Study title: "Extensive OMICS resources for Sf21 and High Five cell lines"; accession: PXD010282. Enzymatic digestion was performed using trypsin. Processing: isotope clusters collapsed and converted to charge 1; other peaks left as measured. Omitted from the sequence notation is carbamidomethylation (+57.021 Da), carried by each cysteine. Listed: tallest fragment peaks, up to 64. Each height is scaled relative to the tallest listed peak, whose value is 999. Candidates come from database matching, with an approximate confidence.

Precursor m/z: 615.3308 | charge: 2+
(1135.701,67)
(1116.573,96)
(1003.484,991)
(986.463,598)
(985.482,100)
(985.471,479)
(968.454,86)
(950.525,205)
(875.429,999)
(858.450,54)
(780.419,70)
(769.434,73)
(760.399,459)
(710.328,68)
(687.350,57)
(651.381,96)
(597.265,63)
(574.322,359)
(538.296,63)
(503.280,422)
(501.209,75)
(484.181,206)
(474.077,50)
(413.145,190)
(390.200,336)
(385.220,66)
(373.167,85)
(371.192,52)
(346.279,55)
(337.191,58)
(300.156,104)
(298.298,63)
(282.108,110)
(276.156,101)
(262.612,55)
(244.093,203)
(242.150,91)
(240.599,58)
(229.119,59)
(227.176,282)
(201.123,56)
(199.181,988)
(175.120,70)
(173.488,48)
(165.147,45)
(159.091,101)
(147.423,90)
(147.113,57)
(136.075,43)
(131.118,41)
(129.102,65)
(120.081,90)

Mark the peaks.
147.113,y1 +K
276.156,y2 +E
390.200,y3 +N
503.280,y4 +L
574.322,y5 +A
760.399,y6 +W
875.429,y7 +D
1003.484,y8 +Q
1116.573,y9 +L
227.176,b2 +LL
129.102,y1-H2O
985.471,y8-H2O
986.463,y8-NH3
199.181,a2
242.150,int(LQ)
244.093,int(QD)
501.209,int(QDWA)
159.091,imm. W

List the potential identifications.
LLQDWALNEK
Confidence: 0.99

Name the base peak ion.
m/z 875.429 is identified as y7, representing the last 7 residues (DWALNEK), charge 1+.

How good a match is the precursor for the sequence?
Against the calculated m/z of 615.3299, the error is +1.5 ppm.